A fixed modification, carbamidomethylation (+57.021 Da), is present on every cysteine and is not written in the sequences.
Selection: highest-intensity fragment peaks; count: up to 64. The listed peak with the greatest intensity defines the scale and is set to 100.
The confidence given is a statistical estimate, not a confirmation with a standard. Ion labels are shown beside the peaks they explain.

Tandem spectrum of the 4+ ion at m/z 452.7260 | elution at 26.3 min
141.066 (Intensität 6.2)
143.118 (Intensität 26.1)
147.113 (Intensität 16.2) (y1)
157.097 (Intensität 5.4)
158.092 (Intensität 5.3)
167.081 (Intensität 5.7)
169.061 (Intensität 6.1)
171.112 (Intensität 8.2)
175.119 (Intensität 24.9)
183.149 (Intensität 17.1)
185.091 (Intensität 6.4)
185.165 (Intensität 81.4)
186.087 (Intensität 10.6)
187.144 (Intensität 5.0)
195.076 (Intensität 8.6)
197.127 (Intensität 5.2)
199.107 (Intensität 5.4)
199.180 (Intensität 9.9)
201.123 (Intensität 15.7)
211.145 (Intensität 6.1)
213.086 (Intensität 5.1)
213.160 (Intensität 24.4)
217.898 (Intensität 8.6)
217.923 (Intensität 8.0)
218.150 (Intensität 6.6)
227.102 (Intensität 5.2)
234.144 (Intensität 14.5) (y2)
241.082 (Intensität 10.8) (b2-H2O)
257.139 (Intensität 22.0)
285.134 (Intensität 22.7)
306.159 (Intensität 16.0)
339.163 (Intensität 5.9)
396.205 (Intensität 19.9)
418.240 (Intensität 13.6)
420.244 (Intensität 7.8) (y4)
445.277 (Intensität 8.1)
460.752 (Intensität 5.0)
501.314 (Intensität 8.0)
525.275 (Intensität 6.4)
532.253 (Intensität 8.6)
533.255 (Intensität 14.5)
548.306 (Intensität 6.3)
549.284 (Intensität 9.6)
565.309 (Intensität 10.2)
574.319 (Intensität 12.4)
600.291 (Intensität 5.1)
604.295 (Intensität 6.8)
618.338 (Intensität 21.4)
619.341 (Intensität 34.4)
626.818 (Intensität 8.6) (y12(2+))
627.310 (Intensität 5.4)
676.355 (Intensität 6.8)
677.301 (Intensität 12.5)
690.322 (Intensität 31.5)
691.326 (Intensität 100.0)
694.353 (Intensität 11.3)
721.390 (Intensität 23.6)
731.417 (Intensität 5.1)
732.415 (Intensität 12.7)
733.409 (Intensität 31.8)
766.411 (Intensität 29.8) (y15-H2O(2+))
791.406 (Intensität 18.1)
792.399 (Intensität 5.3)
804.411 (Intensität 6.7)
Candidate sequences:
- EESPLSTGEHAHLSVSK, 80%

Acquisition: Source organism: Bos taurus. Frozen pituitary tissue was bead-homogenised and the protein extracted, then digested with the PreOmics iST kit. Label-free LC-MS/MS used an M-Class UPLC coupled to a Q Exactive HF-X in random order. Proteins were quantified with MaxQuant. Recorded for this sample: material: anterior pituitary; time: 21 weeks of age. The protease here was trypsin. For these spectra the fragmentation method was HCD.